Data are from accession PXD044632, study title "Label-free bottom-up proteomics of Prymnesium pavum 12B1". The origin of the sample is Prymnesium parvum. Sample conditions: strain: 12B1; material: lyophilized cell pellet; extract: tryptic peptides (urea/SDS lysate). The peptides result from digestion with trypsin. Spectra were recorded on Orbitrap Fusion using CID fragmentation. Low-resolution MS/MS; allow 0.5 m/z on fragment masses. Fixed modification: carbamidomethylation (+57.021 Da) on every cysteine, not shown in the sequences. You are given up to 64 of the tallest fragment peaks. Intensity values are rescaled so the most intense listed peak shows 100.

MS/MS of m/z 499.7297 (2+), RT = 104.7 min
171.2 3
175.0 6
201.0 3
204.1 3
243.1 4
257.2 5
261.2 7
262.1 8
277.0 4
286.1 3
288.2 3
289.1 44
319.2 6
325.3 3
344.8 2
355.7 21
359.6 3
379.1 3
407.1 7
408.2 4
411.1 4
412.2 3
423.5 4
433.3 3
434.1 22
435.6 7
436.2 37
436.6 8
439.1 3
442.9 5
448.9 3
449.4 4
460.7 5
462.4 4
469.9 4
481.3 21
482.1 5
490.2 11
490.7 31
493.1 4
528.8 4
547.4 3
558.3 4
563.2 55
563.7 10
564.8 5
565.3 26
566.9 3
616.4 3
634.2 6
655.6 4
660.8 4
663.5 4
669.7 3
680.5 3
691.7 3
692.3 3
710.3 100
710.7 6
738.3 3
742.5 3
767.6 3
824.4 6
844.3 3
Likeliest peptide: [Formyl]-FIFEDGSR
Match probability: 0.90
Runners-up: none close
Modifications: formylation on the N-terminus | Molecular formula: C45H63N11O15 | Share of listed intensity explained: 62% | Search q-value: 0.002 | Protein's organism: Prymnesium parvum
Assignments: a(2) (261.2), y(2) (262.1), b(2) (289.1), y(3) (319.2), y(6)++ (355.7), y(4) (434.1), b(3) (436.2), precursor-H2O++ (490.7), y(5) (563.2), b(4) (565.3), y(6)-H2O (692.3), y(6) (710.3), b(7) (824.4)